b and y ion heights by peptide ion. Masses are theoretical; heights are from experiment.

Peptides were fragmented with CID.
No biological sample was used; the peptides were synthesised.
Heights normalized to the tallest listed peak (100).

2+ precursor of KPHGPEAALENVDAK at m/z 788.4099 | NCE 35
226.155 2 b2
333.177 3 y3
359.188 1 b7^2
363.214 1 b3
420.235 1 b4
430.230 4 y8^2
432.245 1 y4
451.248 1 b9^2
515.769 1 b10^2
517.288 1 b5
530.269 1 y10^2
546.288 4 y5
578.796 1 y11^2
607.307 2 y12^2
622.325 2 b12^2
646.331 4 b6
675.836 100 y13^2
679.839 3 b13^2
715.357 9 b14^2
717.368 3 b7
724.362 15 y14^2
859.452 2 y8
901.489 2 b9
930.489 3 y9
1030.532 2 b10
1059.532 1 y10
1144.575 1 b11
1156.584 6 y11
1213.606 12 y12
1243.643 4 b12
1350.665 6 y13
1358.670 7 b13
1429.707 2 b14
1447.718 1 y14

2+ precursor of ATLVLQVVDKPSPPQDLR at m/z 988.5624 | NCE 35
286.176 1 b3
288.203 14 y2
385.245 5 b4
403.230 1 y3
498.329 4 b5
519.291 1 y9^2
531.289 1 y4
534.327 1 b10^2
576.804 1 y10^2
626.338 11 y11^2
626.369 11 b12^2
626.387 11 b6
628.341 4 y5
675.872 1 y12^2
723.422 2 b14^2
725.394 54 y6
725.456 54 b7
739.902 2 y13^2
787.451 1 b15^2
796.444 6 y14^2
812.426 7 y7
824.524 12 b8
845.978 4 y15^2
901.507 2 b17^2
902.520 4 y16^2
909.479 100 y8
939.551 19 b9
953.044 5 y17^2
1037.574 92 y9
1067.646 3 b10
1152.601 24 y10
1164.699 2 b11
1251.669 37 y11
1251.731 37 b12
1348.783 1 b13
1350.738 16 y12
1445.836 1 b14
1478.796 4 y13
1573.895 1 b15
1591.880 4 y14
1688.922 34 b16
1690.949 16 y15
1802.006 2 b17
1804.033 1 y16

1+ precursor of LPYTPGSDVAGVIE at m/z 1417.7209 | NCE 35
417.234 1 y4
475.255 3 b4
488.271 1 y5
572.308 1 b5
587.340 2 y6
629.329 2 b6
702.367 4 y7
716.361 2 b7
789.399 1 y8
831.388 20 b8
846.420 1 y9
930.457 16 b9
943.473 96 y10
1001.494 21 b10
1044.521 47 y11
1058.515 10 b11
1157.584 100 b12
1207.584 5 y12
1270.668 87 b13
1304.637 12 y13

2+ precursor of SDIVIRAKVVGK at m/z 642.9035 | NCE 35
203.066 2 b2
204.134 9 y2
301.205 2 y6^2
303.203 12 y3
316.150 9 b3
378.224 1 b7^2
379.256 2 y7^2
402.271 10 y4
415.219 4 b4
435.798 4 y8^2
442.272 5 b8^2
485.332 13 y9^2
491.806 12 b9^2
528.303 5 b5
530.366 8 y5
541.874 100 y10^2
569.851 14 b11^2
599.388 15 y11^2
601.403 12 y6
684.404 8 b6
755.441 7 b7
757.504 9 y7
870.588 10 y8
883.536 20 b8
969.657 9 y9
982.604 24 b9
1081.673 28 b10
1082.741 11 y10
1138.694 16 b11